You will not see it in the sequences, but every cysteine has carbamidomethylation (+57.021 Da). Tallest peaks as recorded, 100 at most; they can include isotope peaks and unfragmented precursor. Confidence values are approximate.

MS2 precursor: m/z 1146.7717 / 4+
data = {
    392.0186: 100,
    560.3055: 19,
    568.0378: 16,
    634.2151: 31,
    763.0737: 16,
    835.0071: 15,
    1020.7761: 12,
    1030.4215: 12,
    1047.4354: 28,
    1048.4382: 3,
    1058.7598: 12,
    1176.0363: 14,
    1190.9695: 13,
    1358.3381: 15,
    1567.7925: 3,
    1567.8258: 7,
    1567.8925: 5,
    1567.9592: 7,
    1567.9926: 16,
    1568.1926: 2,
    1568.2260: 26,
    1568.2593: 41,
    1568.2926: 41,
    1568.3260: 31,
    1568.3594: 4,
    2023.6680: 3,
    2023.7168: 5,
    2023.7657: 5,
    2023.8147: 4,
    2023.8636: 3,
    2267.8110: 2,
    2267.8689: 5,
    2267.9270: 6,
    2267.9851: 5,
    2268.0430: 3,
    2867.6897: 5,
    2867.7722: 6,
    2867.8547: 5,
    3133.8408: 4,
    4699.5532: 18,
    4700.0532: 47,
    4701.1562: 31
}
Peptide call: DTCQEISNVISTPM(+15.99)GLNADYDEDDLLRELEELEAEGVEQK [0.60]
Fragment matches: [(560.3055, "y5"), (634.2151, "b5"), (1030.4215, "b9-NH3"), (1047.4354, "b9"), (1048.4382, "b9 M+1")]

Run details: Organism: Schistosoma mansoni. Experimental condition: material: esophageal fragment; time: adult, 45 days after mouse infection. Digestion: trypsin.